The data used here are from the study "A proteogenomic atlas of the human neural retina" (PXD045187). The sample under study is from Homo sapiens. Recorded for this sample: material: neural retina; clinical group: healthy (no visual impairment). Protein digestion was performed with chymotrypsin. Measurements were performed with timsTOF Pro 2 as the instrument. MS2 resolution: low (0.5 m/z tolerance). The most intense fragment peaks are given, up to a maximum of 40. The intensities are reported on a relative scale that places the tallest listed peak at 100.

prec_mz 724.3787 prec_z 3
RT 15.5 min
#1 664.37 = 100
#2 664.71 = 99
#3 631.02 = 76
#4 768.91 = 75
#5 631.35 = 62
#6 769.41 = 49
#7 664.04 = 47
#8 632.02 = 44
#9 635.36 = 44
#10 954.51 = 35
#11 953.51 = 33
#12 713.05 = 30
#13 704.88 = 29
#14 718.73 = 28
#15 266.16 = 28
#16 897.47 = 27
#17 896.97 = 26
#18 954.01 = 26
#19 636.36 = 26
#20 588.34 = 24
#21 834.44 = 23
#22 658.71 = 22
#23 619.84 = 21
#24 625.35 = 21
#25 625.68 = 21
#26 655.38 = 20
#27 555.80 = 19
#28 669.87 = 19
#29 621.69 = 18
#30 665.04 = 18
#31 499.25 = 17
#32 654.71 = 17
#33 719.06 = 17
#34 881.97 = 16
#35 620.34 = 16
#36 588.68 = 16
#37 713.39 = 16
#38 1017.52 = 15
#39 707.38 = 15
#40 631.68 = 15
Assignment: HQIGSGKC(+57.02)EIKVAQPKEVY
Certainty: high, 99%
Formula: C95H155N27O29S
Mass error: -2.9 ppm
Explained intensity: 45%
Protein's organism: Homo sapiens
Neutral mass: 2170.114 Da
Order not fixed by the main ion series: G4-E9, P15-K16
Assignments:
#1 664.37 = 100 <b18^3>
#2 664.71 = 99 <unknown>
#3 631.02 = 76 <b17^3>
#4 768.91 = 75 <b14^2>
#5 631.35 = 62 <unknown>
#6 769.41 = 49 <unknown>
#7 664.04 = 47 <unknown>
#8 632.02 = 44 <unknown>
#9 635.36 = 44 <y5>
#10 954.51 = 35 <unknown>
#11 953.51 = 33 <y17^2>
#12 713.05 = 30 <unknown>
#13 704.88 = 29 <b13^2>
#14 718.73 = 28 <prec-H2O^3>
#15 266.16 = 28 <b2>
#16 897.47 = 27 <unknown>
#17 896.97 = 26 <y16^2>
#18 954.01 = 26 <unknown>
#19 636.36 = 26 <unknown>
#20 588.34 = 24 <y10^2 or b16^3>
#21 834.44 = 23 <y7>
#22 658.71 = 22 <unknown>
#23 619.84 = 21 <b11^2>
#24 625.35 = 21 <unknown>
#25 625.68 = 21 <unknown>
#26 655.38 = 20 <unknown>
#27 555.80 = 19 <b10^2>
#28 669.87 = 19 <unknown>
#29 621.69 = 18 <unknown>
#30 665.04 = 18 <unknown>
#31 499.25 = 17 <b9^2>
#32 654.71 = 17 <unknown>
#33 719.06 = 17 <unknown>
#34 881.97 = 16 <b16^2>
#35 620.34 = 16 <unknown>
#36 588.68 = 16 <unknown>
#37 713.39 = 16 <unknown>
#38 1017.52 = 15 <y18^2>
#39 707.38 = 15 <unknown>
#40 631.68 = 15 <unknown>